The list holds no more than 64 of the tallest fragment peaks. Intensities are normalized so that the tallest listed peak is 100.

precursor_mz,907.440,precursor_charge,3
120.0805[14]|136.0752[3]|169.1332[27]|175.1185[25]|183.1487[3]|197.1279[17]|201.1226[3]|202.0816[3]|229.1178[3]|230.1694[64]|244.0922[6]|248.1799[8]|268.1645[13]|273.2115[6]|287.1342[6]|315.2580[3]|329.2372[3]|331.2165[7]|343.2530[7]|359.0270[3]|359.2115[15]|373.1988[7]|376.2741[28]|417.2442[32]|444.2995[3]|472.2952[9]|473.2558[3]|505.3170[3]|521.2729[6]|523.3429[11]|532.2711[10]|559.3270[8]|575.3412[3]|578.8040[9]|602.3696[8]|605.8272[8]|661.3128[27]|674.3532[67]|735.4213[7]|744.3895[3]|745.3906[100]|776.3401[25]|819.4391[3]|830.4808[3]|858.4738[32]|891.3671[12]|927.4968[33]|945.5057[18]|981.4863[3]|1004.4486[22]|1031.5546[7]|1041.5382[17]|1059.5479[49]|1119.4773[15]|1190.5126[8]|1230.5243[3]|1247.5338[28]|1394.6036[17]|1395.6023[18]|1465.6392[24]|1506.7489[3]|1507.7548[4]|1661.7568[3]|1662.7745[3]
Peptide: [TMT6plex]-EISDAISNPVAFGADLDDEDLER
Confidence: very strong
Molecular formula: C113[13C]4H183N28[15N]O45
Explained intensity: 84%
Bond coverage: 20 of 22
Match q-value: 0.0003
Taxon: Drosophila melanogaster
Residues whose order the peaks leave open: P9-V10, L21-E22
Fragment ions:
Imm-F	120.0805
internal PV-28	169.1332
y1	175.1185
internal PV	197.1279
internal IS	201.1226
internal SN	202.0816
internal DL	229.1178
whole tag	230.1694
internal GAD	244.0922
internal PVA	268.1645
y2-17	287.1342
a1	331.2165
b1	359.2115
y3	417.2442
a2	444.2995
b2	472.2952
y4	532.2711
b3	559.3270
y5	661.3128
b4	674.3532
b5	745.3906
y6	776.3401
a6	830.4808
b6	858.4738
y7	891.3671
b7-18	927.4968
b7	945.5057
y8	1004.4486
a8	1031.5546
b8-18	1041.5382
b8	1059.5479
y9	1119.4773
y10	1190.5126
y11	1247.5338
y12	1394.6036
y12 isotope	1395.6023
y13	1465.6392
y15	1661.7568

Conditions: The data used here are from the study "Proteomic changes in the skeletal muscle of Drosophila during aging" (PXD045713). Source organism: Drosophila melanogaster. Sample conditions: run type: fraction series; strain: w1118; material: thorax (skeletal muscle), male; mixed conditions: age 1 week and 8 weeks; fraction: 4. For digestion, trypsin was used. Instrument = Orbitrap Fusion; fragmentation = HCD.